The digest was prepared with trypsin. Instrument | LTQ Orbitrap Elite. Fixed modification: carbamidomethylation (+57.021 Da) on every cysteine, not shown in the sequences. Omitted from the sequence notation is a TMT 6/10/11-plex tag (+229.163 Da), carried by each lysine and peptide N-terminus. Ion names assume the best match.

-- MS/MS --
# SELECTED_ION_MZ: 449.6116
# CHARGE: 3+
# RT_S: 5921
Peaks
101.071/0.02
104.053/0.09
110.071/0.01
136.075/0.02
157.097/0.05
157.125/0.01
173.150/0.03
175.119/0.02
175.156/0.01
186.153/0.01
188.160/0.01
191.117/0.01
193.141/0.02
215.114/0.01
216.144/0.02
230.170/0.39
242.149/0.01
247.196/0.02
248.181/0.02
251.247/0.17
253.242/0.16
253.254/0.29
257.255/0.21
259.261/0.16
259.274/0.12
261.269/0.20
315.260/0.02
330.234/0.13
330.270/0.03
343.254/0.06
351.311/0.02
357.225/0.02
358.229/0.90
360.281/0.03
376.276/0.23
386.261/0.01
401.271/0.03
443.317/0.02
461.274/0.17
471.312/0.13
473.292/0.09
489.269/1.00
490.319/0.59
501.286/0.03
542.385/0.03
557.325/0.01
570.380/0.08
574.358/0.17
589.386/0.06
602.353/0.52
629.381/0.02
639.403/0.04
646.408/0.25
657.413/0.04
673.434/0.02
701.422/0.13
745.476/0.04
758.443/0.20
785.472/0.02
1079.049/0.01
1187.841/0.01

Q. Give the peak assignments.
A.
mz,ion
489.269,b2+
358.229,b1+
490.319,y2+
602.353,b3+
230.170,intact tag
646.408,y4+
376.276,y1+
758.443,b5+
574.358,a3+
461.274,a2+
701.422,b4+
330.234,a1+
104.053,imm M
473.292,y2-NH3+
589.386,y3+
157.097,internal VG
745.476,y5+
101.071,imm Q
629.381,y4-NH3+

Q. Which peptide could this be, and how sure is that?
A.
- QMIVGVNK: 99%

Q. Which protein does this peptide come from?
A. Elongation factor 1-alpha (EF1-alpha, Q6BD10), residues 147 to 154 (shared; other genes: 1).